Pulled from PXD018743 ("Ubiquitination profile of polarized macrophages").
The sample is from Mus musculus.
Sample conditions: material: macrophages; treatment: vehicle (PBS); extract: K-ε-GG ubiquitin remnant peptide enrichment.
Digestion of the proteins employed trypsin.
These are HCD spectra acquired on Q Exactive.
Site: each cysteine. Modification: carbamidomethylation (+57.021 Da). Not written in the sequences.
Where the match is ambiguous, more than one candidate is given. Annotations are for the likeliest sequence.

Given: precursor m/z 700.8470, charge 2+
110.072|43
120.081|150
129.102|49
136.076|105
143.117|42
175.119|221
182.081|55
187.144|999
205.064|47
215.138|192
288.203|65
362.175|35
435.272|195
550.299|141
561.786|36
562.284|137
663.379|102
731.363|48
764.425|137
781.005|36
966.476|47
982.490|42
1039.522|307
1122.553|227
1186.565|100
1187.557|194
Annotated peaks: y1+ +R (175.119) | y2+ +L (288.203) | y3+ +F (435.272) | y4+ +D (550.299) | y5+ +L (663.379) | y6+ +T (764.425) | y7+ +W[+31.9898] (982.490) | y8+ +G (1039.522) | y9+ +M[+15.9949] (1186.565) | b2+ +TI (215.138) | b3+ +M[+15.9949] (362.175) | y9-CH4SO+ (1122.553) | a2+ (187.144) | int M[+15.9949]G (205.064) | imm. F (120.081)
First choice: TIM[+15.9949]GW[+31.9898]TLDFLR (prob. 90%)
Modified residues: oxidation on M3 and dioxidation on W5; Molecular formula: C63H97N15O19S; Precursor error: -0.8 ppm; Backbone bonds with an ion: 9 of 10; Protein: Apoptosis regulator BAX (Bax, Q07813); Location: 135-145